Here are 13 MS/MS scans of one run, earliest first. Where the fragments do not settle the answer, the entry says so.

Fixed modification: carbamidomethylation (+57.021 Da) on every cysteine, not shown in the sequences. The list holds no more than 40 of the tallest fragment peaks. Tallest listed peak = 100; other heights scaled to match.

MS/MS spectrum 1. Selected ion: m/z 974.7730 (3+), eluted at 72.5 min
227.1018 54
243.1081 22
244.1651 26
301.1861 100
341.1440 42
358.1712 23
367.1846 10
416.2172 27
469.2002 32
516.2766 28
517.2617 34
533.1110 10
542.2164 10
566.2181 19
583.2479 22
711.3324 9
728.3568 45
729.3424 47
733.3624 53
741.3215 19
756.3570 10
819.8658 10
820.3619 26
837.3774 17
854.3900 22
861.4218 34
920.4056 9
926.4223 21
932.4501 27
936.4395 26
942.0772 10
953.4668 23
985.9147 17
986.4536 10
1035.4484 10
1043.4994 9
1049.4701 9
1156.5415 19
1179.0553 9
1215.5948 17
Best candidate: PENQNSALVDTDASGGLTKES[Phospho]PDTNGPK, probability 80%; else something else, probability 20%
Precursor neutral mass: 2921.297 Da
Fragment matches:
227.1018 54 b2
243.1081 22 int(NQ)
244.1651 26 y2
301.1861 100 y3
341.1440 42 b3
358.1712 23 ?
367.1846 10 ?
416.2172 27 ?
469.2002 32 b4
516.2766 28 y5
517.2617 34 ?
533.1110 10 ?
542.2164 10 ?
566.2181 19 b5-NH3
583.2479 22 b5
711.3324 9 y7-NH3
728.3568 45 y7
729.3424 47 ?
733.3624 53 ?
741.3215 19 b7
756.3570 10 ?
819.8658 10 y16++
820.3619 26 ?
837.3774 17 b8-NH3
854.3900 22 b8
861.4218 34 ?
920.4056 9 ?
926.4223 21 y9-H3PO4
932.4501 27 ?
936.4395 26 b9-NH3
942.0772 10 ?
953.4668 23 b9
985.9147 17 ?
986.4536 10 ?
1035.4484 10 ?
1043.4994 9 ?
1049.4701 9 ?
1156.5415 19 ?
1179.0553 9 ?
1215.5948 17 ?

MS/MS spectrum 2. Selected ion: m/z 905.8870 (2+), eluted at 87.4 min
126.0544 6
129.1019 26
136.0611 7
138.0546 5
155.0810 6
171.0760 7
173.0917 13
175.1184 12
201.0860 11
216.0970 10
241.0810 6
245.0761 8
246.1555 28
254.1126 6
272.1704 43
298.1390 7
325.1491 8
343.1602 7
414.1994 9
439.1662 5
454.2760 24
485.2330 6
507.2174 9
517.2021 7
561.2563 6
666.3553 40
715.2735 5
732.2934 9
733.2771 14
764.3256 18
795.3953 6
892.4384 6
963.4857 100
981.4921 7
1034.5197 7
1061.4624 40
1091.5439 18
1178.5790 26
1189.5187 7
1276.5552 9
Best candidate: NTN[Deamidated]GFSGAPAEPDLS[Phospho]PR, probability 90%
Error: +1.3 ppm; Precursor neutral mass: 1809.759 Da; Order taken from the database: N1-T2, N3-F5, G7-A8, P9-E11, P12-L14
Fragment matches:
126.0544 6 ?
129.1019 26 ?
136.0611 7 ?
138.0546 5 ?
155.0810 6 ?
171.0760 7 ?
173.0917 13 int(AE-CO)
175.1184 12 y1
201.0860 11 int(AE)
216.0970 10 b2
241.0810 6 ?
245.0761 8 ?
246.1555 28 ?
254.1126 6 ?
272.1704 43 y2
298.1390 7 int(PAE)
325.1491 8 ?
343.1602 7 ?
414.1994 9 ?
439.1662 5 y3
454.2760 24 y4-H3PO4
485.2330 6 ?
507.2174 9 ?
517.2021 7 b5-H2O
561.2563 6 ?
666.3553 40 y6-H3PO4
715.2735 5 ?
732.2934 9 b8-H2O
733.2771 14 b8-NH3
764.3256 18 y6
795.3953 6 y7-H3PO4
892.4384 6 ?
963.4857 100 y9-H3PO4
981.4921 7 ?
1034.5197 7 y10-H3PO4
1061.4624 40 y9
1091.5439 18 y11-H3PO4
1178.5790 26 y12-H3PO4
1189.5187 7 y11
1276.5552 9 y12

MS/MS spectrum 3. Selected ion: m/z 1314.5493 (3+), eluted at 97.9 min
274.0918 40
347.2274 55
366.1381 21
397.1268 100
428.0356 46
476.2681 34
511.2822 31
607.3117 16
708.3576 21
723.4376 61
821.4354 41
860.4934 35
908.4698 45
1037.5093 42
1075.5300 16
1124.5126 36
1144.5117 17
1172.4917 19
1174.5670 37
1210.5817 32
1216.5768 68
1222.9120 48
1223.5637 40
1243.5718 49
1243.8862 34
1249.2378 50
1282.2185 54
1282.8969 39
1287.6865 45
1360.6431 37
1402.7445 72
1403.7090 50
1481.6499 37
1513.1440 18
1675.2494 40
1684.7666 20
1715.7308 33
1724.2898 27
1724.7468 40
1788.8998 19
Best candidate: VAKPDLVHQEAVDKEES[Phospho]YES[Phospho]S[Phospho]GEHESLTMESLK, probability 40%; else VAKPDLVHQEAVDKEESY[Phospho]ES[Phospho]S[Phospho]GEHESLTMESLK, probability 20%; else VAKPDLVHQEAVDKEES[Phospho]Y[Phospho]ESS[Phospho]GEHESLTMESLK, probability 20%; else VAKPDLVHQEAVDKEES[Phospho]Y[Phospho]ES[Phospho]SGEHESLTMESLK, probability 10%
Precursor neutral mass: 3940.626 Da
Fragment matches, assuming the first:
274.0918 40 ?
347.2274 55 y3
366.1381 21 ?
397.1268 100 ?
428.0356 46 ?
476.2681 34 y4
511.2822 31 b5
607.3117 16 y5
708.3576 21 y6
723.4376 61 b7
821.4354 41 y7
860.4934 35 b8
908.4698 45 y8
1037.5093 42 y9
1075.5300 16 b19-H3PO4++
1124.5126 36 b19++
1144.5117 17 ?
1172.4917 19 ?
1174.5670 37 y10
1210.5817 32 ?
1216.5768 68 ?
1222.9120 48 ?
1223.5637 40 ?
1243.5718 49 ?
1243.8862 34 ?
1249.2378 50 ?
1282.2185 54 ?
1282.8969 39 ?
1287.6865 45 b12
1360.6431 37 y12
1402.7445 72 b13
1403.7090 50 ?
1481.6499 37 ?
1513.1440 18 ?
1675.2494 40 ?
1684.7666 20 ?
1715.7308 33 ?
1724.2898 27 ?
1724.7468 40 ?
1788.8998 19 b16

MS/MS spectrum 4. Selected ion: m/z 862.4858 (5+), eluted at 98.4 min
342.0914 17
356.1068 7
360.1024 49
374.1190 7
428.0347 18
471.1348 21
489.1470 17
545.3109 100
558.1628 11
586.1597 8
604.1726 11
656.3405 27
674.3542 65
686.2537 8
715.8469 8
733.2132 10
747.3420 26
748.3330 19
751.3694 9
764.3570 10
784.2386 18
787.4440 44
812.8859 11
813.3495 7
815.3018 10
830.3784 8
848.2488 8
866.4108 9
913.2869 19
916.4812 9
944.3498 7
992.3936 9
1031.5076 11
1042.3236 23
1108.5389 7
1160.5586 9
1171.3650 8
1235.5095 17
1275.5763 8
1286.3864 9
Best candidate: KEDS[Phospho]DEEEEDDS[Phospho]EEDDEDDEDEDEDEDEIEPAVMK as its M+1 isotope, probability 90%
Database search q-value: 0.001; Precursor neutral mass: 4307.393 Da (M+1 peak); Order taken from the database: K1-E6, D11-E24, P31-K35
Fragment matches:
342.0914 17 int(EDD-H2O)
356.1068 7 int(DEE-H2O)
360.1024 49 int(EDD)
374.1190 7 int(DEE)
428.0347 18 ?
471.1348 21 ?
489.1470 17 int(EEDD)
545.3109 100 y5
558.1628 11 ?
586.1597 8 ?
604.1726 11 ?
656.3405 27 y6-H2O
674.3542 65 y6
686.2537 8 ?
715.8469 8 ?
733.2132 10 ?
747.3420 26 ?
748.3330 19 ?
751.3694 9 ?
764.3570 10 ?
784.2386 18 b6
787.4440 44 y7
812.8859 11 ?
813.3495 7 ?
815.3018 10 b7-H3PO4
830.3784 8 ?
848.2488 8 ?
866.4108 9 ?
913.2869 19 b7
916.4812 9 y8
944.3498 7 b8-H3PO4
992.3936 9 ?
1031.5076 11 y9
1042.3236 23 b8
1108.5389 7 ?
1160.5586 9 y10
1171.3650 8 b9
1235.5095 17 ?
1275.5763 8 y11
1286.3864 9 b10

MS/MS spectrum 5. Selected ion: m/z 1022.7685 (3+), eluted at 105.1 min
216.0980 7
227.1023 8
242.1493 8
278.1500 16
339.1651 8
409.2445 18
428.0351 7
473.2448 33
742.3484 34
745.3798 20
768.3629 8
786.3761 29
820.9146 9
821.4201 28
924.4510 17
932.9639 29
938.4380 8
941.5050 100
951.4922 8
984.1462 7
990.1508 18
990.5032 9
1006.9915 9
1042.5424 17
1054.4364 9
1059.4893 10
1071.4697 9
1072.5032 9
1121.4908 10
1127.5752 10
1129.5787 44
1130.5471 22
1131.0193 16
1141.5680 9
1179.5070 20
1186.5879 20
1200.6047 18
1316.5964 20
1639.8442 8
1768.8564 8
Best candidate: MAPTPIPTRS[Phospho]PSDS[Phospho]S[Phospho]TASTPVAEQIER, probability 15%; else MAPTPIPTRS[Phospho]PS[Phospho]DS[Phospho]STASTPVAEQIER, probability 10%; else MAPTPIPTRS[Phospho]PS[Phospho]DSS[Phospho]TASTPVAEQIER, probability 10%; else MAPTPIPT[Phospho]RS[Phospho]PSDS[Phospho]STASTPVAEQIER, probability 5%; else something else, probability 60%
Precursor neutral mass: 3065.284 Da
Fragment matches, assuming the first:
216.0980 7 ?
227.1023 8 ?
242.1493 8 ?
278.1500 16 ?
339.1651 8 ?
409.2445 18 int(PTPI)
428.0351 7 ?
473.2448 33 ?
742.3484 34 ?
745.3798 20 y6
768.3629 8 ?
786.3761 29 ?
820.9146 9 ?
821.4201 28 ?
924.4510 17 ?
932.9639 29 ?
938.4380 8 ?
941.5050 100 y8
951.4922 8 ?
984.1462 7 ?
990.1508 18 ?
990.5032 9 ?
1006.9915 9 ?
1042.5424 17 y9
1054.4364 9 ?
1059.4893 10 ?
1071.4697 9 ?
1072.5032 9 ?
1121.4908 10 ?
1127.5752 10 ?
1129.5787 44 y10
1130.5471 22 ?
1131.0193 16 ?
1141.5680 9 ?
1179.5070 20 y21-H3PO4++
1186.5879 20 ?
1200.6047 18 y11
1316.5964 20 b12
1639.8442 8 ?
1768.8564 8 ?

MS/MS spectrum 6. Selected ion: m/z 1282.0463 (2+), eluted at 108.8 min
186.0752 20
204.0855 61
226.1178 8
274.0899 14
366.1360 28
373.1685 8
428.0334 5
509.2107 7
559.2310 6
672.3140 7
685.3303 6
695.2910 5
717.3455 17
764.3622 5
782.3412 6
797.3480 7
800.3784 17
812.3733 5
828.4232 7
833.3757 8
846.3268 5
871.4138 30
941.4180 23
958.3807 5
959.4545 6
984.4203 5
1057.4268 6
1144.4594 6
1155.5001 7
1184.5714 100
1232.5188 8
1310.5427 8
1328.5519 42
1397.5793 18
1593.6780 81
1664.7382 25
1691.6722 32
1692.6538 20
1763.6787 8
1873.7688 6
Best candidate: DALGDSLQAPVS[Phospho]PSSSTSSWCSSR as its M+1 isotope, probability 90%
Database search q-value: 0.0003; Precursor neutral mass: 2562.078 Da (M+1 peak); Order taken from the database: D1-S6, P10-S12, P13-S14, S16-S19, C21-R24
Fragment matches:
186.0752 20 ?
204.0855 61 ?
226.1178 8 ?
274.0899 14 ?
366.1360 28 ?
373.1685 8 int(LGDS)
428.0334 5 ?
509.2107 7 y4
559.2310 6 b6
672.3140 7 b7
685.3303 6 ?
695.2910 5 y5
717.3455 17 ?
764.3622 5 ?
782.3412 6 ?
797.3480 7 y15-H3PO4++
800.3784 17 b8
812.3733 5 ?
828.4232 7 ?
833.3757 8 ?
846.3268 5 y15++
871.4138 30 b9
941.4180 23 ?
958.3807 5 ?
959.4545 6 ?
984.4203 5 ?
1057.4268 6 y9
1144.4594 6 y10
1155.5001 7 ?
1184.5714 100 ?
1232.5188 8 ?
1310.5427 8 y12-H2O
1328.5519 42 y12
1397.5793 18 y13-H3PO4
1593.6780 81 y15-H3PO4
1664.7382 25 y16-H3PO4
1691.6722 32 y15
1692.6538 20 ?
1763.6787 8 ?
1873.7688 6 y17-NH3

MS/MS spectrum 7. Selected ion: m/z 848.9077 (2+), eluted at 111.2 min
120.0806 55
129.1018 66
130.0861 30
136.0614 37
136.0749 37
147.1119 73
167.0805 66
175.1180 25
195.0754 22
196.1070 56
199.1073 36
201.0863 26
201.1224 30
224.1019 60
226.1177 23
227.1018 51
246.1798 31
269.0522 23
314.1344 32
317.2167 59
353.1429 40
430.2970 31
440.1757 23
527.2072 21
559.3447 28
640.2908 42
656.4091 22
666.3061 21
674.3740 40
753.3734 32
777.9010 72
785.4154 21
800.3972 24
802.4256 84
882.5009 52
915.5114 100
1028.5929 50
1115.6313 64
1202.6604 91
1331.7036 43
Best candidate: TS[Phospho]PESSLIQDEIAVK, probability 90%; else T[Phospho]SPESSLIQDEIAVK, probability 5%
Error: +2.4 ppm; Precursor neutral mass: 1695.801 Da; Order taken from the database: T1-S2
Fragment matches, assuming the first:
120.0806 55 ?
129.1018 66 y1-H2O
130.0861 30 y1-NH3
136.0614 37 ?
136.0749 37 ?
147.1119 73 y1
167.0805 66 ?
175.1180 25 ?
195.0754 22 ?
196.1070 56 ?
199.1073 36 int(PE-CO)
201.0863 26 ?
201.1224 30 int(SL)
224.1019 60 ?
226.1177 23 ?
227.1018 51 int(PE)
246.1798 31 y2
269.0522 23 b2
314.1344 32 int(PES)
317.2167 59 y3
353.1429 40 ?
430.2970 31 y4
440.1757 23 ?
527.2072 21 ?
559.3447 28 y5
640.2908 42 ?
656.4091 22 ?
666.3061 21 ?
674.3740 40 y6
753.3734 32 ?
777.9010 72 ?
785.4154 21 ?
800.3972 24 ?
802.4256 84 y7
882.5009 52 ?
915.5114 100 y8
1028.5929 50 y9
1115.6313 64 y10
1202.6604 91 y11
1331.7036 43 y12

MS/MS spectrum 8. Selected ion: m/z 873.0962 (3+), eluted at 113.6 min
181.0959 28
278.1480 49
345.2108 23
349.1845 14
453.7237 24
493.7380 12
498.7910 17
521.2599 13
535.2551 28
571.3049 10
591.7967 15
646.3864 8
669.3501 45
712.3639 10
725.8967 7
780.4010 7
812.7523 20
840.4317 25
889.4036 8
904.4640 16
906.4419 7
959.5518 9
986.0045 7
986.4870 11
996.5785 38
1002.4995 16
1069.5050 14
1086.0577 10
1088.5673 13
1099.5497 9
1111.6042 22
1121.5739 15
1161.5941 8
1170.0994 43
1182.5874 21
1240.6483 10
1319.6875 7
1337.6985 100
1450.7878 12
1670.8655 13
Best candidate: TPPASLYHGY[Phospho]LPEN[Deamidated]GVLRPEPTK, probability 60%; else something else, probability 40%
Precursor neutral mass: 2616.267 Da
Fragment matches:
181.0959 28 b2-H2O
278.1480 49 b3-H2O
345.2108 23 y3
349.1845 14 b4-H2O
453.7237 24 b9-H2O++
493.7380 12 ?
498.7910 17 y9++
521.2599 13 ?
535.2551 28 ?
571.3049 10 y5
591.7967 15 ?
646.3864 8 ?
669.3501 45 y12++
712.3639 10 b7-H2O
725.8967 7 y13++
780.4010 7 ?
812.7523 20 ?
840.4317 25 precursor-H3PO4+++
889.4036 8 ?
904.4640 16 ?
906.4419 7 b9-H2O
959.5518 9 ?
986.0045 7 ?
986.4870 11 ?
996.5785 38 y9
1002.4995 16 ?
1069.5050 14 ?
1086.0577 10 ?
1088.5673 13 ?
1099.5497 9 ?
1111.6042 22 y10
1121.5739 15 ?
1161.5941 8 ?
1170.0994 43 ?
1182.5874 21 ?
1240.6483 10 y11
1319.6875 7 y12-H2O
1337.6985 100 y12
1450.7878 12 y13
1670.8655 13 ?

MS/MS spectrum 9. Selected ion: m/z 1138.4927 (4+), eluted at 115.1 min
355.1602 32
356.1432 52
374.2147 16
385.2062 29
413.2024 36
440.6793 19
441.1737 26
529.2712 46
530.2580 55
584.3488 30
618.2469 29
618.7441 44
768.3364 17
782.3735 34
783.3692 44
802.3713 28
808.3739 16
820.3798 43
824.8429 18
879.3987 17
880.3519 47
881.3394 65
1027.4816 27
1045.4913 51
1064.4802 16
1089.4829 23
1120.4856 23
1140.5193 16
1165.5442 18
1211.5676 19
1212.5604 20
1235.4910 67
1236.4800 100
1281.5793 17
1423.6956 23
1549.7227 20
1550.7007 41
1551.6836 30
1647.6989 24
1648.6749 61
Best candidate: EFQTGKEPQPS[Phospho]PPAQETGYSTLAQSYPSDLPEEPSS[Phospho]PQER as its M+1 isotope, probability 30%; else EFQTGKEPQPSPPAQETGYSTLAQS[Phospho]YPSDLPEEPSS[Phospho]PQER as its M+1 isotope, probability 5%; else EFQTGKEPQPSPPAQETGYS[Phospho]TLAQSYPSDLPEEPSS[Phospho]PQER as its M+1 isotope, probability 5%; else something else, probability 60%
Precursor neutral mass: 4549.942 Da (M+1 peak)
Fragment matches, assuming the first:
355.1602 32 int(EPQ)
356.1432 52 int(PEE)
374.2147 16 ?
385.2062 29 ?
413.2024 36 int(PSDL)
440.6793 19 y7++
441.1737 26 ?
529.2712 46 y4
530.2580 55 ?
584.3488 30 ?
618.2469 29 y10++
618.7441 44 y10++ iso1
768.3364 17 ?
782.3735 34 y7-H3PO4
783.3692 44 ?
802.3713 28 b7-H2O
808.3739 16 ?
820.3798 43 b7
824.8429 18 ?
879.3987 17 ?
880.3519 47 y7
881.3394 65 ?
1027.4816 27 b9-H2O
1045.4913 51 b9
1064.4802 16 ?
1089.4829 23 ?
1120.4856 23 b20++
1140.5193 16 ?
1165.5442 18 ?
1211.5676 19 b11-H3PO4
1212.5604 20 b11-H3PO4 iso1
1235.4910 67 y10
1236.4800 100 ?
1281.5793 17 ?
1423.6956 23 ?
1549.7227 20 ?
1550.7007 41 ?
1551.6836 30 ?
1647.6989 24 ?
1648.6749 61 ?

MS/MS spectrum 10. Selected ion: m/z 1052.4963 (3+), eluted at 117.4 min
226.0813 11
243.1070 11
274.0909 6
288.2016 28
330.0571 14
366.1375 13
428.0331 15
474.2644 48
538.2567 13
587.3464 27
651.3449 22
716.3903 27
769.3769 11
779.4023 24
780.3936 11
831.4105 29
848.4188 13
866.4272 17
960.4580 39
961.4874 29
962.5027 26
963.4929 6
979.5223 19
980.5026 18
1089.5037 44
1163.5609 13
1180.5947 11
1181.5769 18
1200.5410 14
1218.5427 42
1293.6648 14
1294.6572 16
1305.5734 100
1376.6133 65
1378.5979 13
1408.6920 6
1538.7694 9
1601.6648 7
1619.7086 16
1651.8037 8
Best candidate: IAESHLQSISN[Deamidated]LNENQASEEEDELGELR, probability 80%; else IAESHLQSISNLN[Deamidated]ENQASEEEDELGELR, probability 10%
Precursor neutral mass: 3154.467 Da
Fragment matches, assuming the first:
226.0813 11 ?
243.1070 11 int(NQ)
274.0909 6 ?
288.2016 28 y2
330.0571 14 ?
366.1375 13 ?
428.0331 15 ?
474.2644 48 y4
538.2567 13 b5
587.3464 27 y5
651.3449 22 b6
716.3903 27 y6
769.3769 11 b14++
779.4023 24 b7
780.3936 11 ?
831.4105 29 y7
848.4188 13 b8-H2O
866.4272 17 b8
960.4580 39 y8
961.4874 29 ?
962.5027 26 b9-NH3
963.4929 6 ?
979.5223 19 b9
980.5026 18 ?
1089.5037 44 y9
1163.5609 13 b11-H2O
1180.5947 11 ?
1181.5769 18 b11
1200.5410 14 y10-H2O
1218.5427 42 y10
1293.6648 14 ?
1294.6572 16 b12
1305.5734 100 y11
1376.6133 65 y12
1378.5979 13 ?
1408.6920 6 b13
1538.7694 9 ?
1601.6648 7 y14-NH3
1619.7086 16 ?
1651.8037 8 b15

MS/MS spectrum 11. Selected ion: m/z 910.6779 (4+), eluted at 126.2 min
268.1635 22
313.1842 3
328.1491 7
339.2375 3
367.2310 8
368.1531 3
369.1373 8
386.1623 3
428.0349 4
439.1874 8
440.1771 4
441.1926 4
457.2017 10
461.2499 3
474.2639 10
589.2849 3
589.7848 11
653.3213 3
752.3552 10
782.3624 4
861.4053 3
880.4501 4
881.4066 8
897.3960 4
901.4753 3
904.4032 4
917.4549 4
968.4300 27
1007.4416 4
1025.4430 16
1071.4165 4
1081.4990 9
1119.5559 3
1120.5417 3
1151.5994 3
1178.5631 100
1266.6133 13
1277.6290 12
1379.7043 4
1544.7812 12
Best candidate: QEQAPVEDAGPAGANEDDSDVPAVVPLSEYDAVER, probability 90%
Error: +9.0 ppm; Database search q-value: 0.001; Precursor neutral mass: 3638.682 Da; Order taken from the database: Q1-Q3, P5-V6, P11-V21, P22-V24, L27-S28, A32-R35
Fragment matches:
268.1635 22 int(APV)
313.1842 3 ?
328.1491 7 ?
339.2375 3 ?
367.2310 8 int(VPAV)
368.1531 3 b3-H2O
369.1373 8 b3-NH3
386.1623 3 b3
428.0349 4 ?
439.1874 8 b4-H2O
440.1771 4 b4-NH3
441.1926 4 y7++
457.2017 10 b4
461.2499 3 ?
474.2639 10 y4
589.2849 3 y5
589.7848 11 y10++
653.3213 3 b6
752.3552 10 y6
782.3624 4 b7
861.4053 3 ?
880.4501 4 ?
881.4066 8 y7
897.3960 4 b8
901.4753 3 ?
904.4032 4 ?
917.4549 4 ?
968.4300 27 b9
1007.4416 4 b10-H2O
1025.4430 16 b10
1071.4165 4 ?
1081.4990 9 y9
1119.5559 3 ?
1120.5417 3 ?
1151.5994 3 ?
1178.5631 100 y10
1266.6133 13 ?
1277.6290 12 y11
1379.7043 4 ?
1544.7812 12 y14

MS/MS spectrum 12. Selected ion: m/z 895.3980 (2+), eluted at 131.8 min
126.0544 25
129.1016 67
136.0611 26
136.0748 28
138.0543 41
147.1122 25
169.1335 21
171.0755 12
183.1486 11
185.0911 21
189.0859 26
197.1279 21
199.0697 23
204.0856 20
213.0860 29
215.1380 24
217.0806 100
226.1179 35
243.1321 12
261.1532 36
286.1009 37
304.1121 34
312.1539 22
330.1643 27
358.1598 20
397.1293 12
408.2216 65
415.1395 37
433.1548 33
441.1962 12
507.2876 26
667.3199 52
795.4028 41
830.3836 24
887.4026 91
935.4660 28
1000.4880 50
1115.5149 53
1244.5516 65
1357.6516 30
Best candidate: TDSQ[Deamidated]LEDLGYCVFNK, probability 99%
Error: -3.5 ppm; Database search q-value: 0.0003; Precursor neutral mass: 1788.781 Da; Order taken from the database: T1-D2
Fragment matches:
126.0544 25 ?
129.1016 67 y1-H2O
136.0611 26 ?
136.0748 28 imm(Y)
138.0543 41 ?
147.1122 25 y1
169.1335 21 ?
171.0755 12 ?
183.1486 11 ?
185.0911 21 ?
189.0859 26 a2
197.1279 21 ?
199.0697 23 b2-H2O
204.0856 20 ?
213.0860 29 ?
215.1380 24 int(Q[Deamidated]L-CO)
217.0806 100 b2
226.1179 35 ?
243.1321 12 int(Q[Deamidated]L)
261.1532 36 y2
286.1009 37 b3-H2O
304.1121 34 b3
312.1539 22 int(SQ[Deamidated]L-H2O)
330.1643 27 int(SQ[Deamidated]L)
358.1598 20 int(LED)
397.1293 12 ?
408.2216 65 y3
415.1395 37 b4-H2O
433.1548 33 b4
441.1962 12 ?
507.2876 26 y4
667.3199 52 y5
795.4028 41 ?
830.3836 24 y6
887.4026 91 y7
935.4660 28 ?
1000.4880 50 y8
1115.5149 53 y9
1244.5516 65 y10
1357.6516 30 y11

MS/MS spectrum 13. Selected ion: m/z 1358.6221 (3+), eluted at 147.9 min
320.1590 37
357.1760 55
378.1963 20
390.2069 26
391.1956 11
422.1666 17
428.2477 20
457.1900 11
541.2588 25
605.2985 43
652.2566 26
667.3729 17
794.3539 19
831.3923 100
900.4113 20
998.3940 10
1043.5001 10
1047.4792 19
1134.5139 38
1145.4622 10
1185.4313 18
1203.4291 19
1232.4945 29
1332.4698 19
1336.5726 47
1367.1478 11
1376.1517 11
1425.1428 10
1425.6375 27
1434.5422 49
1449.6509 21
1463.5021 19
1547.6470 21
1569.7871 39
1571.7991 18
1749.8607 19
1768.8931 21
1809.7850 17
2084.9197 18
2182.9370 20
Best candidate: IENVATSIFVTHQEPTPEGDSSWLSDSFS[Phospho]PESQSGAR as its M+1 isotope, probability 90%
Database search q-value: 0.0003; Precursor neutral mass: 4072.844 Da (M+1 peak); Order taken from the database: I1-N3, V4-E14, P15-W23, S25-D26, P30-E31, S32-Q33, S34-R37
Fragment matches:
320.1590 37 ?
357.1760 55 b3
378.1963 20 ?
390.2069 26 y4
391.1956 11 ?
422.1666 17 ?
428.2477 20 ?
457.1900 11 ?
541.2588 25 ?
605.2985 43 y6
652.2566 26 ?
667.3729 17 ?
794.3539 19 ?
831.3923 100 y8
900.4113 20 y9-H3PO4
998.3940 10 y9
1043.5001 10 ?
1047.4792 19 y10-H3PO4
1134.5139 38 y11-H3PO4
1145.4622 10 y10
1185.4313 18 ?
1203.4291 19 ?
1232.4945 29 y11
1332.4698 19 ?
1336.5726 47 y13-H3PO4
1367.1478 11 ?
1376.1517 11 ?
1425.1428 10 ?
1425.6375 27 ?
1434.5422 49 y13
1449.6509 21 y14-H3PO4
1463.5021 19 ?
1547.6470 21 y14
1569.7871 39 b14
1571.7991 18 ?
1749.8607 19 b16-H2O
1768.8931 21 ?
1809.7850 17 y17-H3PO4
2084.9197 18 ?
2182.9370 20 ?

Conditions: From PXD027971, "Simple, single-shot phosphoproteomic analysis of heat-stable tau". Organisms in this study: Macaca mulatta and Rattus norvegicus. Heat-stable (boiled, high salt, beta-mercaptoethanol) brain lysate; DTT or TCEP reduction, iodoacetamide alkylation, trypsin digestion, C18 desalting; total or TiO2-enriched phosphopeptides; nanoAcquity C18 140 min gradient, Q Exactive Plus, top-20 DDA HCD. The protease here was trypsin.